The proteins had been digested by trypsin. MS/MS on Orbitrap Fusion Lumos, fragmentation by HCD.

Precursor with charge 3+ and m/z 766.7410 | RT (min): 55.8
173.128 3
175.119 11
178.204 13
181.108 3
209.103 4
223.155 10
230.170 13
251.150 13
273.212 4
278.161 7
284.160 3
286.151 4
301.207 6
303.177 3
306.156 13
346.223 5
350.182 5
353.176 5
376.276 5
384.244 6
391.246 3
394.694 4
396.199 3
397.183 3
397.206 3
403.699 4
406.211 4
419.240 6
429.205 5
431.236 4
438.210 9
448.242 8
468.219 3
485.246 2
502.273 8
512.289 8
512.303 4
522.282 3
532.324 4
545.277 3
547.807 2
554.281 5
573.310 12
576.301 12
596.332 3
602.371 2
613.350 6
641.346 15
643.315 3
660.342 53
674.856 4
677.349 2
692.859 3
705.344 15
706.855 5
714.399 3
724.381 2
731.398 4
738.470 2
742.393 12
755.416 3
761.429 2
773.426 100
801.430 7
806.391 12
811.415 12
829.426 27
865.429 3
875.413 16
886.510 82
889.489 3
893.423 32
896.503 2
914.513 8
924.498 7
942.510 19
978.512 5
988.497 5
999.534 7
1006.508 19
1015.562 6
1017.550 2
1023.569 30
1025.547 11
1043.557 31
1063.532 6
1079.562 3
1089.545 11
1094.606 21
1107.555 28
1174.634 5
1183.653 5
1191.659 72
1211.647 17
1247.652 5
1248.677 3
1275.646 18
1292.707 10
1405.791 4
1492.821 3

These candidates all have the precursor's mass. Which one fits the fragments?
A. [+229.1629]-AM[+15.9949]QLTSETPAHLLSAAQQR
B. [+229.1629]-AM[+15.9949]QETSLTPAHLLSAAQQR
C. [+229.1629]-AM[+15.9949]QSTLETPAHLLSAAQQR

[+229.1629]-AM[+15.9949]QETSLTPAHLLSAAQQR, labeled B. Match counts for b and y ions: 22 for A, 27 for B and 22 for C.

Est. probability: 99%
Peak annotations:
  773.43 y7+
  886.51 y8+
  1191.66 y11+
  660.34 y6+
  893.42 b6+
  1043.56 b8-CH4SO+
  1023.57 y9+
  1107.56 b8+
  829.43 b6-CH4SO+
  1094.61 y10+
  942.51 b7-CH4SO+
  1006.51 b7+
  1275.65 b10+
  1211.65 b10-CH4SO+
  875.41 b6-H2O+
  705.34 b4+
  641.35 b4-CH4SO+
  306.16 int. PAH
  230.17 intact tag
  251.15 int. HL
  573.31 y5+
  806.39 b5+
  576.30 b3+
  742.39 b5-CH4SO+
  1089.55 b8-H2O+
  175.12 y1+
  1292.71 y12+
  223.16 int. HL-CO
  448.24 b2+
  512.29 y9++
  502.27 y4+
  419.24 int. PAHL
  301.21 b1+
  384.24 b2-CH4SO+
  1174.63 y11-NH3+
  988.50 b7-H2O+
  706.86 b11++
  1247.65 a10+
  978.51 a7+
  286.15 y2-NH3+
  209.10 int. AH
  431.24 y3+
  1405.79 y13+
  532.32 int. PAHLL
  273.21 a1+
  512.30 b3-CH4SO+
  1079.56 a8+
  303.18 y2+
  755.42 y7-H2O+
  865.43 a6+
  1492.82 y14+
  596.33 y11++
  643.32 y6-NH3+
  181.11 int. AH-CO
  547.81 y10++
  485.25 y4-NH3+
  677.35 a4+